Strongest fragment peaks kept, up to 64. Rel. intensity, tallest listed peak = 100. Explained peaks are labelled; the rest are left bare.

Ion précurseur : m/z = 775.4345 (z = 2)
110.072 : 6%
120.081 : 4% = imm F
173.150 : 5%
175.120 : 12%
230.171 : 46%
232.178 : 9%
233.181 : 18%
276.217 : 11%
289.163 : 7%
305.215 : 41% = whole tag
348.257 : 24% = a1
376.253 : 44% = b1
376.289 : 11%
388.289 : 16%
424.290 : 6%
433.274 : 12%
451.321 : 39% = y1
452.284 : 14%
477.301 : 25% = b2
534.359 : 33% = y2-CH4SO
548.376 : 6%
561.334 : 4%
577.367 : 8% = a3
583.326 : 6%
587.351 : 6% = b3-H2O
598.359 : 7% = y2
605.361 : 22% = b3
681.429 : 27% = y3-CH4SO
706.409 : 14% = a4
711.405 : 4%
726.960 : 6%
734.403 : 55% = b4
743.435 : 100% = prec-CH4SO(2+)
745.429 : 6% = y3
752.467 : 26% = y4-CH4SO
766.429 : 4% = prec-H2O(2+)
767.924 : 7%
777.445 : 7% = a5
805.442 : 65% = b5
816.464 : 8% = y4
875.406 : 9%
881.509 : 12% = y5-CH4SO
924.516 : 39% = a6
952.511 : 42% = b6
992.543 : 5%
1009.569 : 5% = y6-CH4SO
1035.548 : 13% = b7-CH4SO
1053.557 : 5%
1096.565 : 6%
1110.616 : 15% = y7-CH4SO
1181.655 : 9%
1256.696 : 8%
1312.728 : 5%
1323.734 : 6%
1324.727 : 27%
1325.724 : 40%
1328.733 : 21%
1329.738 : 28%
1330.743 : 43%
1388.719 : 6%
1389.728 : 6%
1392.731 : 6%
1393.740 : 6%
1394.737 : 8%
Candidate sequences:
1) (tmtpro)-ATQEAFM(ox)K(tmtpro) (confidence 0.99)
Mods: a TMTpro tag on the N-terminus, oxidation on M7 and a TMTpro tag on K8
Monoisotopic mass: 1548.8467 Da
Matched intensity: 61%
Protein match: Fructose-bisphosphate aldolase B (Aldob, Q91Y97)
Protein positions: 323-330
Organism: Mus musculus
Neutral mass: 1548.854 Da
Stretches of unproven order: none

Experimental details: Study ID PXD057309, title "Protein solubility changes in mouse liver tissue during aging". Organism: Mus musculus. Recorded for this sample: run type: fraction series; material: liver; fraction: 40. Proteins were subjected to digestion with trypsin. Instrument: Orbitrap Exploris 480; fragmentation: HCD.